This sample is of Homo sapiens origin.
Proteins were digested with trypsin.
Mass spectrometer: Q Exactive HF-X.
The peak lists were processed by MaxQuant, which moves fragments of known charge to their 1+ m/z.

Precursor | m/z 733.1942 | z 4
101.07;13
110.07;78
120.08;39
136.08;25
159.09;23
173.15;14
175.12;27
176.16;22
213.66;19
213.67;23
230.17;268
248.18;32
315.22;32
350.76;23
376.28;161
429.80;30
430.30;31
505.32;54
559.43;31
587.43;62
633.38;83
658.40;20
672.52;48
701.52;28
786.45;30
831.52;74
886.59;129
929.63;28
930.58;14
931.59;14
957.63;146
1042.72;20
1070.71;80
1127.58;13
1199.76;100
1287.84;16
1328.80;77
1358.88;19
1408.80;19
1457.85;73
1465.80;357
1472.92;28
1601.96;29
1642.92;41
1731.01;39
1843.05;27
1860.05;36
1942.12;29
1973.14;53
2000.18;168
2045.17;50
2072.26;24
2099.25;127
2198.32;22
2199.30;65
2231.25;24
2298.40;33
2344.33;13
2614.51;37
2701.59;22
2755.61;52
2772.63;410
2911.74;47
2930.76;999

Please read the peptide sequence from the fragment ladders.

Neutral precursor mass: 2928.748 Da, from m/z 733.1942 at charge 4+.

y ions: C-terminus first, starting mass water plus a proton (19.018):
y1 376.28: +357.26 = K(+229.16)
y2 505.32: +129.04 = E
y3 633.38: +128.06 = Q
y5 831.52: +198.14 = possibly V + V
y6 930.58: +99.06 = V
y7 1287.84: +357.26 = K(+229.16)
y8 1358.88: +71.04 = A
y9 1472.92: +114.04 = N
y10 1601.96: +129.04 = E
y11 1731.01: +129.05 = E
y12 1860.05: +129.04 = E
y13 1973.14: +113.09 = L/I
Subtracting the last y ion from MH+: 956.61 = an unassigned stretch

With a proton (1.007) as the starting point, the b ladder from the N-terminus reads:
b1 587.43: +586.42 = K(+229.16) with the terminal +229.16
b3 886.59: +299.16 = possibly L/I + W
b4 957.63: +71.04 = A
b5 1070.71: +113.08 = L/I
b6 1199.76: +129.05 = E
b7 1328.80: +129.04 = E
b8 1457.85: +129.05 = E
b10 1642.92: +185.07 = possibly A + N, or G + Q
b11 2000.18: +357.26 = K(+229.16)
b12 2099.25: +99.07 = V
b13 2198.32: +99.07 = V

From b 2198.32, y 633.38 and the neutral mass: 99.06 = V

Combined: (tmt)-K(tmt)<299.16>ALEEENAK(tmt)VVVQEK(tmt). These steps give only the mass of each gap. Leu and Ile weigh the same, so both are written L.

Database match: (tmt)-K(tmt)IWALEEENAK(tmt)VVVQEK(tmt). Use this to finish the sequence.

IW weighs 299.163, for the gap of 299.16.
Calculated mass 2928.746 Da; observed 2928.748 Da.

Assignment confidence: secure
Marked peaks:
Imm-Q 101.07
Imm-W 159.09
intact tag 230.17
b2++ 350.76
y1 376.28
y2 505.32
a1 559.43
b1 587.43
y3 633.38
a2 672.52
b9++ 786.45
y5 831.52
b3 886.59
a4 929.63
y6 930.58
y6 isotope 931.59
b4 957.63
a5 1042.72
b5 1070.71
b6 1199.76
y7 1287.84
b7 1328.80
y8 1358.88
b8 1457.85
y9 1472.92
y10 1601.96
b10 1642.92
y11 1731.01
y12 1860.05
y13 1973.14
b11 2000.18
b12 2099.25
b13 2198.32